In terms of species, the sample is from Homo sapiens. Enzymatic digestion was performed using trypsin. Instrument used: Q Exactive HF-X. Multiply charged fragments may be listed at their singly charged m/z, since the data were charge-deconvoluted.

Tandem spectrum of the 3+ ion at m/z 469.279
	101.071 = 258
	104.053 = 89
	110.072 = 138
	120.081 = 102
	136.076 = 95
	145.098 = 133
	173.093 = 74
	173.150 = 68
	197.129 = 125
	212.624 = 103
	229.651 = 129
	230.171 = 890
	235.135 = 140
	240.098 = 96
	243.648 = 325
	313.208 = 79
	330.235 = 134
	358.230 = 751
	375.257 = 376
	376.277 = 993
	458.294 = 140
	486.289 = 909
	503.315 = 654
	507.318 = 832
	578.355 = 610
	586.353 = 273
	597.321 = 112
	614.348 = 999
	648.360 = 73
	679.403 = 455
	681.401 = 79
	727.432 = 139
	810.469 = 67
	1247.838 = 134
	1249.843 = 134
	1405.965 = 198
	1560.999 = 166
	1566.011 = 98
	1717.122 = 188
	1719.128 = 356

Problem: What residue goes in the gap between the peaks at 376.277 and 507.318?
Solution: The residue matching the gap of 131.041 is methionine (M), residue mass 131.040.

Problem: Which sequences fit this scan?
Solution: [TMT6plex]-QQQLTAMK[TMT6plex]
Match confidence: 99%
Competing matches: none close

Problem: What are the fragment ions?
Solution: 101.07 [immonium Q]; 104.05 [immonium M]; 145.10 [int. TA-CO]; 173.09 [int. TA]; 230.17 [tag ion]; 330.24 [a1]; 358.23 [b1]; 376.28 [y1]; 458.29 [a2]; 486.29 [b2]; 507.32 [y2]; 578.36 [y3]; 586.35 [a3]; 597.32 [b3-NH3]; 614.35 [b3]; 679.40 [y4]; 727.43 [b4]; 810.47 [b5-H2O]